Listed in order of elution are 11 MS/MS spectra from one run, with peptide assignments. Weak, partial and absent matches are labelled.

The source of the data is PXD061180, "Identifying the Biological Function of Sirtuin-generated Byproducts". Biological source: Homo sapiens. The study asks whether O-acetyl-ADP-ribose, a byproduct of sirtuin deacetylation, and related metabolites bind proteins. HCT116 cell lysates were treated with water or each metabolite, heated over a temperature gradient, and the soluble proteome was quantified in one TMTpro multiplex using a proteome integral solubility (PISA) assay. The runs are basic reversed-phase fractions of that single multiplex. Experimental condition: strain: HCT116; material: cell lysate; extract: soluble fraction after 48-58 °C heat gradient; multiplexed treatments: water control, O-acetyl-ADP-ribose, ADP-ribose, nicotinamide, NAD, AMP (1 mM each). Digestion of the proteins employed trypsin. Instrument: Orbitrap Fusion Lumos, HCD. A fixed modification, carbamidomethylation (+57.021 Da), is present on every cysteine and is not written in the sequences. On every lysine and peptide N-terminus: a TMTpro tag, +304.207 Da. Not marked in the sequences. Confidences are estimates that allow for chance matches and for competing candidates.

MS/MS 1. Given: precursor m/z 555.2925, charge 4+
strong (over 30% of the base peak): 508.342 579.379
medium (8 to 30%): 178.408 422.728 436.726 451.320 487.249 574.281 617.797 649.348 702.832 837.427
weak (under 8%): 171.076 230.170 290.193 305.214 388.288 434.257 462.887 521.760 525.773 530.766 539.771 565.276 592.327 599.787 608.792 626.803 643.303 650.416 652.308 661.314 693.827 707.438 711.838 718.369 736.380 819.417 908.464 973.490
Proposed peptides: not identified

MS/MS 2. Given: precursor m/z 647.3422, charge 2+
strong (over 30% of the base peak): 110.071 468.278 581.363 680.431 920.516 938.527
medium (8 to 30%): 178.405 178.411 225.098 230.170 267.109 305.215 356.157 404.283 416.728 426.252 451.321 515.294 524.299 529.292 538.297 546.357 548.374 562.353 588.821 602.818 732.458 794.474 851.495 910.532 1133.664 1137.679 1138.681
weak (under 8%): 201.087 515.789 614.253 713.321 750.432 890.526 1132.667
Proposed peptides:
1. YIVNGSHEA - 0.99
Modified residues: only the fixed ones | Precursor mass error: +1.0 ppm | Cleavages seen: 8 of 8 | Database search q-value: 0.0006 | Species: Homo sapiens
What each peak is: 356.157 (y3 +HEA) | 614.253 (y6 +NGS) | 713.321 (y7 +V) | 468.278 (b1 +Y) | 581.363 (b2 +I) | 680.431 (b3 +V) | 794.474 (b4 +N) | 851.495 (b5 +G) | 938.527 (b6 +S) | 538.297 (b7²⁺ +H) | 602.818 (b8²⁺ +E) | 201.087 (y2-H2O) | 920.516 (b6-H2O) | 529.292 (b7-H2O²⁺) | 910.532 (a6) | 225.098 (int. SH) | 267.109 (int. HE) | 110.071 (immonium H) | 305.215 (cleaved tag)

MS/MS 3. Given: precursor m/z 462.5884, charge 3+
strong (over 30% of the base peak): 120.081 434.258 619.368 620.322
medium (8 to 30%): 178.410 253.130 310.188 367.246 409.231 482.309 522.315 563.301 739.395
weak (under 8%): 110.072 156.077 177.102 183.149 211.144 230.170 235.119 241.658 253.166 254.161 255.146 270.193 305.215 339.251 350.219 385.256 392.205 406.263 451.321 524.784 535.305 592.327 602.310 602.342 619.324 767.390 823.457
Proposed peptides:
1. EEGFPIRPH - 0.99
Modified residues: only the fixed ones | Precursor mass error: +0.7 ppm | Cleavages seen: 8 of 8 | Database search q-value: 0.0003 | Species: Homo sapiens
What each peak is: 156.077 (y1 +H) | 253.130 (y2 +P) | 409.231 (y3 +R) | 522.315 (y4 +I) | 619.368 (y5 +P) | 310.188 (y5²⁺) | 823.457 (y7 +GF) | 434.258 (b1 +E) | 563.301 (b2 +E) | 620.322 (b3 +G) | 767.390 (b4 +F) | 235.119 (y2-H2O) | 392.205 (y3-NH3) | 602.342 (y5-NH3) | 602.310 (b3-H2O) | 406.263 (a1) | 535.305 (a2) | 592.327 (a3) | 739.395 (a4) | 183.149 (int. PI-CO) | 211.144 (int. PI) | 254.161 (int. RP) | 270.193 (int. IR) | 367.246 (int. PIR) | 110.072 (immonium H) | 120.081 (immonium F) | 305.215 (cleaved tag)

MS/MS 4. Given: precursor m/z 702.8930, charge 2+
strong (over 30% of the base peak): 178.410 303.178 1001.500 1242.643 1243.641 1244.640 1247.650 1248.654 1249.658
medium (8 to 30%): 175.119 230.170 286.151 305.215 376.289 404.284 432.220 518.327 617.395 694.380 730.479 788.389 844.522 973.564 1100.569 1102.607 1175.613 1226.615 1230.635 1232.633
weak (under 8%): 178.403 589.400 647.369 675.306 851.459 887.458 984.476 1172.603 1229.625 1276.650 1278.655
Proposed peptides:
1. VNVLNEEQR - 0.99
Modified residues: only the fixed ones | Precursor mass error: +1.5 ppm | Cleavages seen: 8 of 8 | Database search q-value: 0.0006 | Species: Homo sapiens
What each peak is: 175.119 (y1 +R) | 303.178 (y2 +Q) | 432.220 (y3 +E) | 675.306 (y5 +NE) | 788.389 (y6 +L) | 887.458 (y7 +V) | 1001.500 (y8 +N) | 404.284 (b1 +V) | 518.327 (b2 +N) | 617.395 (b3 +V) | 730.479 (b4 +L) | 844.522 (b5 +N) | 973.564 (b6 +E) | 1102.607 (b7 +E) | 286.151 (y2-NH3) | 984.476 (y8-NH3) | 376.289 (a1) | 589.400 (a3) | 694.380 (precursor-NH3²⁺) | 305.215 (cleaved tag)

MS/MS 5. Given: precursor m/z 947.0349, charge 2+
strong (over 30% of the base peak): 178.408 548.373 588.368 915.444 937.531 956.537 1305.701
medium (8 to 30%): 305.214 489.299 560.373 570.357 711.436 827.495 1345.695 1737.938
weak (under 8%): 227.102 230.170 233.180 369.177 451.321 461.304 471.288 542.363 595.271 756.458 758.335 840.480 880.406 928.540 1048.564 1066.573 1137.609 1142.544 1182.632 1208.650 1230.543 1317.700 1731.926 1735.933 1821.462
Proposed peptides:
1. PSVPAAEPEYPK - 0.99
Modified residues: only the fixed ones | Precursor mass error: +0.6 ppm | Cleavages seen: 10 of 11 | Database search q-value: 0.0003 | Species: Homo sapiens
What each peak is: 451.321 (y1 +K) | 548.373 (y2 +P) | 711.436 (y3 +Y) | 840.480 (y4 +E) | 937.531 (y5 +P) | 1066.573 (y6 +E) | 1137.609 (y7 +A) | 1208.650 (y8 +A) | 1305.701 (y9 +P) | 489.299 (b2 +PS) | 588.368 (b3 +V) | 756.458 (b5 +PA) | 827.495 (b6 +A) | 956.537 (b7 +E) | 1182.632 (b9 +PE) | 1345.695 (b10 +Y) | 1048.564 (y6-H2O) | 471.288 (b2-H2O) | 570.357 (b3-H2O) | 461.304 (a2) | 560.373 (a3) | 928.540 (a7) | 1317.700 (a10) | 227.102 (int. EP) | 369.177 (int. PAAE) | 595.271 (int. PAAEPE) | 305.214 (cleaved tag)

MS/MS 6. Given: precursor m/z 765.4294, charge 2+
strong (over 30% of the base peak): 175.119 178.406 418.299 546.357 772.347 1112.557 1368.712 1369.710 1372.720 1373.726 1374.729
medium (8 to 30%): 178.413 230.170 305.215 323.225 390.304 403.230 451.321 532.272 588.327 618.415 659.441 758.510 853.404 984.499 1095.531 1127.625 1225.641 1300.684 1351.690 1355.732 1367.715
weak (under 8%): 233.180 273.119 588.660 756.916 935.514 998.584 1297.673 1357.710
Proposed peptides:
1. IQLVE(-h2o)EELDR - 0.45
2. IQLVEE(-h2o)ELDR - 0.45
Positional isomers that this scan does not fully resolve.
What each peak is, taking the likeliest candidate: 175.119 (y1 +R) | 403.230 (y3 +LD) | 532.272 (y4 +E) | 772.347 (y6 +E(-h2o)E) | 984.499 (y8 +LV) | 1112.557 (y9 +Q) | 418.299 (b1 +I) | 546.357 (b2 +Q) | 659.441 (b3 +L) | 758.510 (b4 +V) | 998.584 (b6 +E(-h2o)E) | 1127.625 (b7 +E) | 1355.732 (b9 +LD) | 273.119 (y2-NH3) | 853.404 (y7-H2O) | 1095.531 (y9-NH3) | 390.304 (a1) | 756.916 (precursor-NH3²⁺) | 305.215 (cleaved tag)

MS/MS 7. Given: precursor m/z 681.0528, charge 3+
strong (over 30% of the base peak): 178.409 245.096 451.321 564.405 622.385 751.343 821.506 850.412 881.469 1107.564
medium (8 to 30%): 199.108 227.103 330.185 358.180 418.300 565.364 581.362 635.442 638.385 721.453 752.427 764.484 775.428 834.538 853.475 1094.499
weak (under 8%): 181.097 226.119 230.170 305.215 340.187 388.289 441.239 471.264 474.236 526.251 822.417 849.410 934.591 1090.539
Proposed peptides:
1. IYGNEPEIGEALK - 0.99
Modified residues: only the fixed ones | Precursor mass error: -1.1 ppm | Cleavages seen: 11 of 12 | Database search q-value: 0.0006 | Species: Homo sapiens
What each peak is: 451.321 (y1 +K) | 564.405 (y2 +L) | 635.442 (y3 +A) | 764.484 (y4 +E) | 821.506 (y5 +G) | 934.591 (y6 +I) | 418.300 (b1 +I) | 581.362 (b2 +Y) | 638.385 (b3 +G) | 752.427 (b4 +N) | 881.469 (b5 +E) | 1107.564 (b7 +PE) | 1090.539 (b7-NH3) | 853.475 (a5) | 199.108 (int. EP-CO) | 227.103 (int. EP) | 340.187 (int. PEI) | 526.251 (int. PEIGE) | 305.215 (cleaved tag)

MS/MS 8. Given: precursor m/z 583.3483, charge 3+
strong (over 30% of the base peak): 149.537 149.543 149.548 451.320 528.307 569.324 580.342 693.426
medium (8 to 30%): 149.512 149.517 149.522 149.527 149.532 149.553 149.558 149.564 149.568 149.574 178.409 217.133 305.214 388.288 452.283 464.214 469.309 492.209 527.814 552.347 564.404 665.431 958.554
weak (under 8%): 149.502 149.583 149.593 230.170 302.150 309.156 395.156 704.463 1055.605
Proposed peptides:
1. FQIPPN(-nh3)AELK - 0.70
What each peak is: 451.320 (y1 +K) | 564.404 (y2 +L) | 958.554 (y6) | 528.307 (y7²⁺ +P) | 452.283 (b1 +F) | 580.342 (b2 +Q) | 693.426 (b3 +I) | 552.347 (a2) | 665.431 (a3) | 395.156 (int. PN(-nh3)AE) | 492.209 (int. PPN(-nh3)AE) | 305.214 (cleaved tag)

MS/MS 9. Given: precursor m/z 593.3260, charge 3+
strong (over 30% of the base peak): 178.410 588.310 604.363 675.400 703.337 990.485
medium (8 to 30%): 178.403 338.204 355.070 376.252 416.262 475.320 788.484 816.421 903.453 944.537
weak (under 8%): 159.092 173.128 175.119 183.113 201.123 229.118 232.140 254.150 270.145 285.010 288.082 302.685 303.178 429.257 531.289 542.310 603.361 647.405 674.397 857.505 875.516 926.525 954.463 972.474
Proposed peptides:
1. AVEALSSLDGDLAGR - 0.99
Modified residues: only the fixed ones | Precursor mass error: +1.1 ppm | Cleavages seen: 14 of 14 | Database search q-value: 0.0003 | Species: Homo sapiens
What each peak is: 175.119 (y1 +R) | 232.140 (y2 +G) | 303.178 (y3 +A) | 416.262 (y4 +L) | 531.289 (y5 +D) | 588.310 (y6 +G) | 703.337 (y7 +D) | 816.421 (y8 +L) | 903.453 (y9 +S) | 990.485 (y10 +S) | 376.252 (b1 +A) | 475.320 (b2 +V) | 604.363 (b3 +E) | 675.400 (b4 +A) | 788.484 (b5 +L) | 875.516 (b6 +S) | 972.474 (y10-H2O) | 857.505 (b6-H2O) | 944.537 (b7-H2O) | 647.405 (a4) | 173.128 (int. LS-CO) | 183.113 (int. LS-H2O) | 201.123 (int. LS) | 229.118 (int. VE) | 288.082 (int. DGD)

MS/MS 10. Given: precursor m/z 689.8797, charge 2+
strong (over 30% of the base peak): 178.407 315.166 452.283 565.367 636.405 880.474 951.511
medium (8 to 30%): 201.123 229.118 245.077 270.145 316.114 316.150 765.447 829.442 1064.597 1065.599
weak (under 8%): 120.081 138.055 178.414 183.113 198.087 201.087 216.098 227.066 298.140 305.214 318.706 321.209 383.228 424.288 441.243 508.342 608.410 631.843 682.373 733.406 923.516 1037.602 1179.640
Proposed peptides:
1. FLAEDALNT(-h2o)V - 0.90
Modified residues: dehydration on T9 | Precursor mass error: -1.2 ppm | Cleavages seen: 8 of 9 | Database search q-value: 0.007 | Species: Homo sapiens
What each peak is: 201.123 (y2 +T(-h2o)V) | 315.166 (y3 +N) | 452.283 (b1 +F) | 565.367 (b2 +L) | 636.405 (b3 +A) | 765.447 (b4 +E) | 880.474 (b5 +D) | 951.511 (b6 +A) | 1064.597 (b7 +L) | 183.113 (y2-H2O) | 298.140 (y3-NH3) | 424.288 (a1) | 608.410 (a3) | 923.516 (a6) | 198.087 (int. NT(-h2o)) | 201.087 (int. AE) | 227.066 (int. ED-H2O) | 245.077 (int. ED) | 316.114 (int. AED) | 120.081 (immonium F) | 305.214 (cleaved tag) | 1065.599 (b7 isotope)

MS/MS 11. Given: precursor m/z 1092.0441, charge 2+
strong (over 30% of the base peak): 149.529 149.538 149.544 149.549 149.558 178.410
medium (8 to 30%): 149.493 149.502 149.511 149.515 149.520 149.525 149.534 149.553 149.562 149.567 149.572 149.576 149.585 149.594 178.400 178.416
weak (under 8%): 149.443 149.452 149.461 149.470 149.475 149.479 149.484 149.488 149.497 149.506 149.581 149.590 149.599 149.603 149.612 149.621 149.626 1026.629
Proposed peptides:
1. QVQGPVLVEDTCLCFN - 0.60
What each peak is: 1026.629 (b7)